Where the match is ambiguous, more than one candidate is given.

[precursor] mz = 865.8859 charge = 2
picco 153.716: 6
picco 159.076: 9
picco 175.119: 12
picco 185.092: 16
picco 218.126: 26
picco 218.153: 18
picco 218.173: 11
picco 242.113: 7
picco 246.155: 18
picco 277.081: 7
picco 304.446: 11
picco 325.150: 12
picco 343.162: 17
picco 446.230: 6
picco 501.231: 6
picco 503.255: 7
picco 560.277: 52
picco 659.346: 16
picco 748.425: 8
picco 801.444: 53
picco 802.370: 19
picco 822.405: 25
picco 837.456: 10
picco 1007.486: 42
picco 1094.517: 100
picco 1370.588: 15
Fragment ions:
175.119,y_1 +R
246.155,y_2 +A
560.277,y_5 +AQD
1370.588,b_12
Peptide call: RHEAPM[+15.9949]QM[+15.9949]ASAQDAR, probability 90%
Calculated monoisotopic mass: 1729.7624 Da
Bond coverage: 4 of 14
Protein match: Ras-related protein Rab-3C (RAB3C, Q96E17)
Residues: 2-16
Order not shown by the fragments: R1-S10, A11-Q12

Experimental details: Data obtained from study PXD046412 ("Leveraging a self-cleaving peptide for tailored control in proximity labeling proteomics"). organism=Homo sapiens. Recorded for this sample: material: cells; extract: streptavidin pull-down of biotinylated proteins. Proteins were digested with trypsin. The spectra were recorded on Q Exactive HF. Charge deconvolution was applied to those fragments whose charge was readable.